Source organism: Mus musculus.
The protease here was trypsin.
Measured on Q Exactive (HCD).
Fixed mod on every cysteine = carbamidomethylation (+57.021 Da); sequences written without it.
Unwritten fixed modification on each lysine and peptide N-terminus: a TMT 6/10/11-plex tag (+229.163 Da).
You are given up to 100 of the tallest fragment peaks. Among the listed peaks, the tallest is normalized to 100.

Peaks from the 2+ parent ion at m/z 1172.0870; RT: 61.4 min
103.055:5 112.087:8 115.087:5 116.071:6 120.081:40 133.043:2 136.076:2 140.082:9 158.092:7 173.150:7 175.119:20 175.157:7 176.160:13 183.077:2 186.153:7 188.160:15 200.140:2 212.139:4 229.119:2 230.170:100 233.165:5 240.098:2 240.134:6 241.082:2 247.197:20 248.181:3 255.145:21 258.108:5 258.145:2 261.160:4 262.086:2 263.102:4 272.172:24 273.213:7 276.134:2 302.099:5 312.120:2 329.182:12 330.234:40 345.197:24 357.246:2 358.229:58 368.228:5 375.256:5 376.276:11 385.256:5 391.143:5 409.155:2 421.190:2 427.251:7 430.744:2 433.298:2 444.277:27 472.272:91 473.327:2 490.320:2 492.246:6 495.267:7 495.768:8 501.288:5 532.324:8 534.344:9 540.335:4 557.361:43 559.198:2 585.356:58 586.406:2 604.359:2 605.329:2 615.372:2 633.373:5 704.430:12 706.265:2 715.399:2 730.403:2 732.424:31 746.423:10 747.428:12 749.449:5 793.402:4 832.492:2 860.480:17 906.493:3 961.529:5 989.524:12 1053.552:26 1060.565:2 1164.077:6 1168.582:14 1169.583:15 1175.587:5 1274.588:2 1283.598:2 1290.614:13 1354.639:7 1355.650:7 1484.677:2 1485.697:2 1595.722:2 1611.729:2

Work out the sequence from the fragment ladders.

From precursor m/z 1172.0870 and charge 2+, the neutral mass comes to 2342.159 Da.

y series, reading in from the C-terminus, initial value water plus a proton (19.018):
y1 175.119: +156.101 = R
y2 272.172: +97.053 = P
y3 385.256: +113.084 = L/I
y4 532.324: +147.068 = F
y5 633.373: +101.049 = T
y6 793.402: +160.029 = C(+57.02)
y7 906.493: +113.091 = L/I
y8 1053.552: +147.059 = F
y9 1168.582: +115.030 = D
y10 1283.598: +115.016 = D
y11 1354.639: +71.041 = A
Between the last y ion and the whole peptide (MH+): 988.53 = a gap of unknown composition

b ladder, read from the N-terminal end, beginning with a proton (1.007):
b1 358.229: +357.222 = Q with the terminal +229.16
b2 472.272: +114.043 = N
b3 585.356: +113.084 = L/I
b4 732.424: +147.068 = F
b5 860.480: +128.056 = Q
b6 989.524: +129.044 = E
b7 1060.565: +71.041 = A
b8 1175.587: +115.022 = D
b9 1290.614: +115.027 = D

The matched sequence, QNLFQEADDFLCTFLPR, has a theoretical mass of 2342.157 Da. Note that the steps do not separate L from I.

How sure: very strong
Matched peaks:
* 175.119 = y_1
* 272.172 = y_2
* 385.256 = y_3
* 532.324 = y_4
* 633.373 = y_5
* 793.402 = y_6
* 906.493 = y_7
* 1053.552 = y_8
* 1168.582 = y_9
* 1283.598 = y_10
* 1354.639 = y_11
* 358.229 = b_1
* 472.272 = b_2
* 585.356 = b_3
* 732.424 = b_4
* 860.480 = b_5
* 989.524 = b_6
* 1060.565 = b_7
* 1175.587 = b_8
* 1290.614 = b_9
* 158.092 = y_1-17
* 255.145 = y_2-17
* 368.228 = y_3-17
* 715.399 = b_4-17
* 330.234 = a_1
* 444.277 = a_2
* 557.361 = a_3
* 704.430 = a_4
* 832.492 = a_5
* 961.529 = a_6
* 233.165 = internal LF-28
* 240.098 = internal QE-18
* 258.108 = internal QE
* 261.160 = internal LF
* 262.086 = internal CT
* 263.102 = internal DF
* 276.134 = internal FQ
* 302.099 = internal ADD
* 391.143 = internal CTF-18
* 409.155 = internal CTF
* 421.190 = internal FLC
* 112.087 = imm. R-17
* 120.081 = imm. F
* 133.043 = imm. C(cam)
* 230.170 = cleaved tag
* 1169.583 = y_9 13C
* 1355.650 = y_11 13C